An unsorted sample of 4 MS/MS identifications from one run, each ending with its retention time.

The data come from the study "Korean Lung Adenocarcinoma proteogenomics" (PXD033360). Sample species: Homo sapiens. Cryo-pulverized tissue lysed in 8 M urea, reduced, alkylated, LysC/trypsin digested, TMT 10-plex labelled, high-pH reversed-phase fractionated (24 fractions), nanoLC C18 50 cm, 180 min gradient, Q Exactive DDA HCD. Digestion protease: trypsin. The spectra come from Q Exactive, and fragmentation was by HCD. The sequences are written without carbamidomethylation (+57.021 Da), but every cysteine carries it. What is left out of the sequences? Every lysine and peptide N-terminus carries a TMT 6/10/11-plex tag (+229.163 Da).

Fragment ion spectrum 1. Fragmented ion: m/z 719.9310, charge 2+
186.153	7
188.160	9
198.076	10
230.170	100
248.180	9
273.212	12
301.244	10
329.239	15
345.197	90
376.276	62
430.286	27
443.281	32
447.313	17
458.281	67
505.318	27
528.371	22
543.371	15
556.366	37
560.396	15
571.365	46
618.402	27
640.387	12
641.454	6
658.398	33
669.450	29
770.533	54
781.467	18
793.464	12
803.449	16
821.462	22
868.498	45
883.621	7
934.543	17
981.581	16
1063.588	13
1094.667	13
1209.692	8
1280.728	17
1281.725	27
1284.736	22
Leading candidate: DLISYLEK (85%) or DILSYLEK (10%)
Leucine and isoleucine cannot be told apart here.
Marked peaks for the leading candidate: whole tag = 230.17 | b1 = 345.20 | y1 = 376.28 | a2 = 430.29 | b2 = 458.28 | y2 = 505.32 | a3 = 543.37 | b3 = 571.37 | y3 = 618.40 | b4-H2O = 640.39 | b4 = 658.40 | y4 = 781.47 | a5 = 793.46 | b5-H2O = 803.45 | b5 = 821.46 | y5 = 868.50 | b6 = 934.54 | y6 = 981.58 | b7 = 1063.59 | y7 = 1094.67
Recorded at 165.6 min

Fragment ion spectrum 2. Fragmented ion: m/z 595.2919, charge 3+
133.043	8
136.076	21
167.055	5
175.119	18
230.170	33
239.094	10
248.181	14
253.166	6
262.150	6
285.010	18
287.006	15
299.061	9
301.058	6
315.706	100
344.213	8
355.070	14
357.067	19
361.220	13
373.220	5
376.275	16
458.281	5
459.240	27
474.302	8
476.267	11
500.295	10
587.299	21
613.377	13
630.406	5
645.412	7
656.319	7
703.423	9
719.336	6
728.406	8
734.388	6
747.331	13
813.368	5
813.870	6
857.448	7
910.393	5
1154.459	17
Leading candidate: NDQCYEDIRVSR (99%)
Marked peaks: imm(C(cam)) = 133.04 | imm(Y) = 136.08 | y1 = 175.12 | whole tag = 230.17 | y2 = 262.15 | y5++ = 315.71 | b1 = 344.21 | y3 = 361.22 | y6++ = 373.22 | b2 = 459.24 | y4-NH3 = 500.30 | b3 = 587.30 | y5-NH3 = 613.38 | y5 = 630.41 | a4 = 719.34 | y6-NH3 = 728.41 | b4 = 747.33 | y7-NH3 = 857.45 | b5 = 910.39 | b7 = 1154.46
Recorded at 101.7 min

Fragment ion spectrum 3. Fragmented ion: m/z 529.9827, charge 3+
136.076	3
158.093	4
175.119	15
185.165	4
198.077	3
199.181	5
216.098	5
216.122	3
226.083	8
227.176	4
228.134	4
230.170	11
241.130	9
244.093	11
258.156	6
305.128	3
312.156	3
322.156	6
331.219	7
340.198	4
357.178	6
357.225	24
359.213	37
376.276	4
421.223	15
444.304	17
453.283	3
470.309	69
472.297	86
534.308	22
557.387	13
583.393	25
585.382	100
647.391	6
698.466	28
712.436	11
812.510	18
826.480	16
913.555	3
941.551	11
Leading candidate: ELIINEILVM(ox)R (99%)
Marked peaks: y1-NH3 = 158.09 | y1 = 175.12 | LI-CO internal = 199.18 | NE-CO internal = 216.10 | NE-H2O internal = 226.08 | LI internal = 227.18 | IN internal = 228.13 | whole tag = 230.17 | NE internal = 244.09 | y2-CH4SO = 258.16 | y2-NH3 = 305.13 | y2 = 322.16 | a1 = 331.22 | INE internal = 357.18 | y3-CH4SO = 357.23 | b1 = 359.21 | y3 = 421.22 | a2 = 444.30 | y4-CH4SO = 470.31 | b2 = 472.30 | y4 = 534.31 | a3 = 557.39 | y5-CH4SO = 583.39 | b3 = 585.38 | y5 = 647.39 | b4 = 698.47 | y6-CH4SO = 712.44 | b5 = 812.51 | y7-CH4SO = 826.48 | a6 = 913.56 | b6 = 941.55
Recorded at 168.8 min

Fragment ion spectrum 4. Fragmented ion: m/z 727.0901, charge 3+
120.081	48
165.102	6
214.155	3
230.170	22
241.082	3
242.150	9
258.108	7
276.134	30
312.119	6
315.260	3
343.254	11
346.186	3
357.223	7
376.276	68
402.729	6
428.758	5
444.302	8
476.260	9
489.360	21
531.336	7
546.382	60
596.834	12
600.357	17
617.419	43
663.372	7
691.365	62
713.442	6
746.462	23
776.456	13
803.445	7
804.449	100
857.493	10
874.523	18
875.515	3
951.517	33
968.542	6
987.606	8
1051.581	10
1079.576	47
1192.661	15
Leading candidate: ITSCIFQLLQEAGIK (99%)
Marked peaks: imm(F) = 120.08 | QL-CO internal = 214.16 | whole tag = 230.17 | QL internal = 242.15 | QE internal = 258.11 | FQ internal = 276.13 | a1 = 315.26 | b1 = 343.25 | y1 = 376.28 | y6-H2O++ = 428.76 | b2 = 444.30 | y2 = 489.36 | b3 = 531.34 | y3 = 546.38 | y4 = 617.42 | a4 = 663.37 | b4 = 691.37 | y5 = 746.46 | a5 = 776.46 | b5 = 804.45 | y6-NH3 = 857.49 | y6 = 874.52 | b6 = 951.52 | y7 = 987.61 | a7 = 1051.58 | b7 = 1079.58 | b8 = 1192.66
Recorded at 180.8 min